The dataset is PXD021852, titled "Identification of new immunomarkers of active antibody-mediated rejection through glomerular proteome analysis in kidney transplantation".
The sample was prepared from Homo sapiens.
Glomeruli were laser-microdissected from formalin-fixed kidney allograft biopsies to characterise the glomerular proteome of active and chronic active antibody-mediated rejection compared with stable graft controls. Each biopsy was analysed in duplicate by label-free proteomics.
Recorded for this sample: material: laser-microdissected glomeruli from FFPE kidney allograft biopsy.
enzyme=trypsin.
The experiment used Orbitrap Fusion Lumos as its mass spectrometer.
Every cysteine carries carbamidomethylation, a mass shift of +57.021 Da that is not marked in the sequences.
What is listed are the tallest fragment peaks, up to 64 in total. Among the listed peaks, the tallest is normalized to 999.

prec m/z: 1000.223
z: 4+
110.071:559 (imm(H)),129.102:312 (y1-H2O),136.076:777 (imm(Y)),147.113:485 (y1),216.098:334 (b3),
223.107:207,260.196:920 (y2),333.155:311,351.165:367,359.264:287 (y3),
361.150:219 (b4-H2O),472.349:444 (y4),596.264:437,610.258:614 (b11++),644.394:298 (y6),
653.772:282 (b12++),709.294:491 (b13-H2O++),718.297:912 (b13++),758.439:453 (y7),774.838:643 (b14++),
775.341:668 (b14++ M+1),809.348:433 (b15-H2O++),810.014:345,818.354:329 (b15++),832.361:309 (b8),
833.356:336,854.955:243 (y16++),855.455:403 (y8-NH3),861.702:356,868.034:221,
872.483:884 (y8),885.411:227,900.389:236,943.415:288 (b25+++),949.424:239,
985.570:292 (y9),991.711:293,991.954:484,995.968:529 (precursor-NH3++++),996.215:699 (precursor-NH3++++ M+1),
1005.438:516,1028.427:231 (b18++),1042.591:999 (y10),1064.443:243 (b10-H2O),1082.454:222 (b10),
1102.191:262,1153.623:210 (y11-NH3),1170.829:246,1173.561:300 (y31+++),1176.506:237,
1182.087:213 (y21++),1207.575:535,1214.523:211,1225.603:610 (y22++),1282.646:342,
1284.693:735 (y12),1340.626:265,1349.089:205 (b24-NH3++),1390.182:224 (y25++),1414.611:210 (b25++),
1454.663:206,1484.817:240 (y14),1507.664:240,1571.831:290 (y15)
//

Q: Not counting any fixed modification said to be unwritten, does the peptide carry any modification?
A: No modification to report.

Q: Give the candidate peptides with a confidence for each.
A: AGSYTSQHSYHSELSYQESFHSSINQGLNNGDLVLK
Assignment confidence: 0.99